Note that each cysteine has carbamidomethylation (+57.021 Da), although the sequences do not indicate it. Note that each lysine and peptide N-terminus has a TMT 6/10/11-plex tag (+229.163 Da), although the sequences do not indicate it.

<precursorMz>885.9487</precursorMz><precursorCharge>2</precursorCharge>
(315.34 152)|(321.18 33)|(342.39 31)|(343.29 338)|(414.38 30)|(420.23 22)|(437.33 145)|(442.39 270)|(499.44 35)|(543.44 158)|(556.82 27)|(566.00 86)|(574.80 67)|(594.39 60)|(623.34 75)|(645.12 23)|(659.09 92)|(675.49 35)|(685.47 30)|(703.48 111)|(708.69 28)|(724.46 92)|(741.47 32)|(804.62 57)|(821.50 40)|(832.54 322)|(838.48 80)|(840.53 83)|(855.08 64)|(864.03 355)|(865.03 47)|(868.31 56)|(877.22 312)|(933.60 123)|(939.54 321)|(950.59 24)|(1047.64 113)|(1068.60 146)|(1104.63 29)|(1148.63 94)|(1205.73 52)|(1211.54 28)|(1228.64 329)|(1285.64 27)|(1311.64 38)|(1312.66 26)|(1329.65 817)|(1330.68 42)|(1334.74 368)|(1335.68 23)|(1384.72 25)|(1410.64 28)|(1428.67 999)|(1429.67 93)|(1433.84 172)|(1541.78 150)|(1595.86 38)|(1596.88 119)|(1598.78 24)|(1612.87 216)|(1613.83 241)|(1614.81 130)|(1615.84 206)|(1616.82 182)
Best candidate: IVTCETNTGEVYR
Reliability: 0.99
Molecular formula: C72[13C]4H124N19[15N]O26S | Theoretical neutral mass: 1769.8821 Da | Protein's organism: Homo sapiens | Specificity: one end was not made by the enzyme | Order not shown by the fragments: none
Assigned peaks: 437.33 [y3]; 623.34 [y5]; 724.46 [y6]; 838.48 [y7]; 939.54 [y8]; 1068.60 [y9]; 1228.64 [y10]; 1329.65 [y11]; 1428.67 [y12]; 343.29 [b1]; 442.39 [b2]; 543.44 [b3]; 703.48 [b4]; 832.54 [b5]; 933.60 [b6]; 1047.64 [b7]; 1148.63 [b8]; 1205.73 [b9]; 1334.74 [b10]; 1433.84 [b11]; 1596.88 [b12]; 321.18 [y2-NH3]; 821.50 [y7-NH3]; 1211.54 [y10-NH3]; 1311.64 [y11-H2O]; 1410.64 [y12-H2O]; 685.47 [b4-H2O]; 315.34 [a1]; 414.38 [a2]; 675.49 [a4]; 804.62 [a5]; 877.22 [parent-H2O++]; 1330.68 [y11 isotope]; 1335.68 [b10 isotope]; 1429.67 [y12 isotope]

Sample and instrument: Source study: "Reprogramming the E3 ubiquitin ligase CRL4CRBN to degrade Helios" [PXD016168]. Sample species: Homo sapiens. Experimental condition: run type: fraction series; strain: Jurkat; material: cells; health: T-cell acute lymphoblastic leukemia cell line; time: 4 hours; tmt channels: vehicle (DMSO) x3, ALV1 1 µM, ALV2 1 µM; fraction: 19. Enzyme: trypsin. Fragment spectra were generated by CID and measured on Orbitrap Fusion Lumos. Low-resolution MS/MS; allow 0.5 m/z on fragment masses.